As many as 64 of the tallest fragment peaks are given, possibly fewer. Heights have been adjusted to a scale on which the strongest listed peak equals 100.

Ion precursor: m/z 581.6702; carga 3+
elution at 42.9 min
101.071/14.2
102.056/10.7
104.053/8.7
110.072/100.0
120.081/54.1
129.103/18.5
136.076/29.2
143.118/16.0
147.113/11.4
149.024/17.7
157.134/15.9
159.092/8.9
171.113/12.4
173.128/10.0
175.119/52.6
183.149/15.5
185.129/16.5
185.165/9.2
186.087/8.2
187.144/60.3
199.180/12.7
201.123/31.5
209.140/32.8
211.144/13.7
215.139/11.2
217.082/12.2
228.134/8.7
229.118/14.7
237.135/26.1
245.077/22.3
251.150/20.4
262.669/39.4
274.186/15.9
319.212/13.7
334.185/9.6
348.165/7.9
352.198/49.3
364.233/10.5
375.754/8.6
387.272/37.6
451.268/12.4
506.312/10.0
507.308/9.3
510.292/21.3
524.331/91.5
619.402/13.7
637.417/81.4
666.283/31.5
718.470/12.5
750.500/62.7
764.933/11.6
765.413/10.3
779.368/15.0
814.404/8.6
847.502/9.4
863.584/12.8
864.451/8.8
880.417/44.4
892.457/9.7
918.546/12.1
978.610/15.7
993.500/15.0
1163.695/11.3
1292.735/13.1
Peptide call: TIHVEGQDILLHIVR
Certainty: 50%
Lower-ranked matches: TIHVEGQDILLHLVR (confidence 50%)
Mass alone cannot separate the I and L versions.
Labelled peaks (first sequence): 110.072 -> H immonium | 524.331 -> y4 | 637.417 -> y5 | 750.500 -> y6 | 187.144 -> a2 | 175.119 -> y1 | 352.198 -> b3 | 880.417 -> b8 | 262.669 -> y4^2 | 387.272 -> y3 | 209.140 -> int(HV-CO) | 201.123 -> int(VE-CO) | 237.135 -> int(HV) | 510.292 -> y13^3 | 251.150 -> int(IH) | 274.186 -> y2 | 978.610 -> y8 | 993.500 -> b9 | 229.118 -> int(VE) | 101.071 -> Q immonium | 319.212 -> y5^2 | 1292.735 -> y11 | 863.584 -> y7 | 451.268 -> b4 | 764.933 -> y13^2 | 1163.695 -> y10 | 215.139 -> b2 | 102.056 -> E immonium | 364.233 -> int(LLH) | 334.185 -> b3-H2O | 507.308 -> y4-NH3 | 375.754 -> y6^2 | 186.087 -> int(GQ)

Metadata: Cleavage enzyme: trypsin. Spectra were acquired on Q Exactive.